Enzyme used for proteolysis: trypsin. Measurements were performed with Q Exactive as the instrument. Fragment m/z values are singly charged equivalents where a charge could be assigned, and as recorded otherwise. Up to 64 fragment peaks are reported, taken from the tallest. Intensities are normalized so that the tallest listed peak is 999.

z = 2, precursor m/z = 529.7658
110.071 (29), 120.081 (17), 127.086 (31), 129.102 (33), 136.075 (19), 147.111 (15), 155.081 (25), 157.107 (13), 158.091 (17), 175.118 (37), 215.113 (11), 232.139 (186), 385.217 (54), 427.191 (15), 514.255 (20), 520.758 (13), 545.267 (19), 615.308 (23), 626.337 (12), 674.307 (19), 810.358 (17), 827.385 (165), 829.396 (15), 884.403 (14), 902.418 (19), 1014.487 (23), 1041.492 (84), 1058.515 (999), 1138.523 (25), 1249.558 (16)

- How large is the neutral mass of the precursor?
  1057.517 Da, obtained as 2 × (m/z − 1.00728).

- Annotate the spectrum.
  m/z 175.12: y1 +R
m/z 232.14: y2 +G
m/z 545.27: y5 +TPD
m/z 674.31: y6 +E
m/z 902.42: y8 +LD
m/z 385.22: b3 +RLD
m/z 514.26: b4 +E
m/z 615.31: b5 +T
m/z 827.39: b7 +PD
m/z 884.40: b8 +G
m/z 157.11: y1-18
m/z 158.09: y1-17
m/z 215.11: y2-17
m/z 427.19: y4-17
m/z 810.36: b7-17
m/z 520.76: parent-18(2+)
m/z 1058.52: parent

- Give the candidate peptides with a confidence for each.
  #1 RLDETPDGR (99%)